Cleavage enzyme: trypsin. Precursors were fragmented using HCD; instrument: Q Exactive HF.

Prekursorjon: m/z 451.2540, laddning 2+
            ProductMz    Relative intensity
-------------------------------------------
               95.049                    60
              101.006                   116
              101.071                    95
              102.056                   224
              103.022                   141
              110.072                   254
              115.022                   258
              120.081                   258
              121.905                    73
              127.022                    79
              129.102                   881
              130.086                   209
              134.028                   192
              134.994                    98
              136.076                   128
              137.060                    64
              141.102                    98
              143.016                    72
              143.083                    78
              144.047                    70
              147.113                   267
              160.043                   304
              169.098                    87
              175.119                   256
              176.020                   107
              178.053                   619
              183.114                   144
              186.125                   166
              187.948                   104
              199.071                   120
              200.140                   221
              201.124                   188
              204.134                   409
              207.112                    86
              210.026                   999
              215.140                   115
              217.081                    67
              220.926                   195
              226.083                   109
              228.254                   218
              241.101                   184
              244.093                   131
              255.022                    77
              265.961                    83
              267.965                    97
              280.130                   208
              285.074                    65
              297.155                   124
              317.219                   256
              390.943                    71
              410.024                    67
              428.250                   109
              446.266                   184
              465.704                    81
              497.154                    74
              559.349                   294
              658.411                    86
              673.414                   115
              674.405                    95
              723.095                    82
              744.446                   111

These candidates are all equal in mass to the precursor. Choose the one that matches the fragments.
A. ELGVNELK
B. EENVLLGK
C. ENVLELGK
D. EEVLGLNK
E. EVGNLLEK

Answer: C
Matched fragment ions of the b and y series: 1 for A, 3 for B, 7 for C, 1 for D and 1 for E.

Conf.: high, 99%
Fragment matches:
  147.113 y1+ +K
  204.134 y2+ +G
  317.219 y3+ +L
  446.266 y4+ +E
  559.349 y5+ +L
  658.411 y6+ +V
  244.093 b2+ +EN
  129.102 y1-H2O+
  130.086 y1-NH3+
  186.125 y2-H2O+
  428.250 y4-H2O+
  226.083 b2-H2O+
  102.056 a1+